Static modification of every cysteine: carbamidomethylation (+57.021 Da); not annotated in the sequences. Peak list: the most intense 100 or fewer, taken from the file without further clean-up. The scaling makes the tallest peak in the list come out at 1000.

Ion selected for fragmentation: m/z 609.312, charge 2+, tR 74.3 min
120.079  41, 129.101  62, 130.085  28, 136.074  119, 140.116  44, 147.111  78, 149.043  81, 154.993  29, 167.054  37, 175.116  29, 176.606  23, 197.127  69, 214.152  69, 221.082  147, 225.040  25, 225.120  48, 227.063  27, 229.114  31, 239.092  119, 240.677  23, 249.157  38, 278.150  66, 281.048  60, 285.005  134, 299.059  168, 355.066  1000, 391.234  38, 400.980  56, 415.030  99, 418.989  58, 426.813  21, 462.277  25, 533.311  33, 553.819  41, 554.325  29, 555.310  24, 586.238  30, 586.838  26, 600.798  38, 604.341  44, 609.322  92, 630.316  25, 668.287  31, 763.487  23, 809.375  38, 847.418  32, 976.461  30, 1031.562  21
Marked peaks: 147.111: y1+ +K, 278.150: y2+ +M, 391.234: y3+ +I, 462.277: y4+ +A, 533.311: y5+ +A, 604.341: y6+ +A, 847.418: y8+ +DQ, 976.461: y9+ +E, 129.101: y1-H2O+, 130.085: y1-NH3+, 225.120: b2-NH3+, 668.287: b6-NH3+, 809.375: b8-H2O+, 214.152: a2+, 600.798: precursor-NH3++
Suggested sequence: QLEDQAAAIMK
Match probability: 99%
Mods: none | Chemical formula: C51H88N14O18S | Share of listed intensity explained: 19% | Bond coverage: 8 of 10 | Precursor neutral mass: 1216.609 Da

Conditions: Sample conditions: organism: Nicotiana benthamiana. Digestion was done with trypsin. Acquisition: HCD on Orbitrap Exploris 480.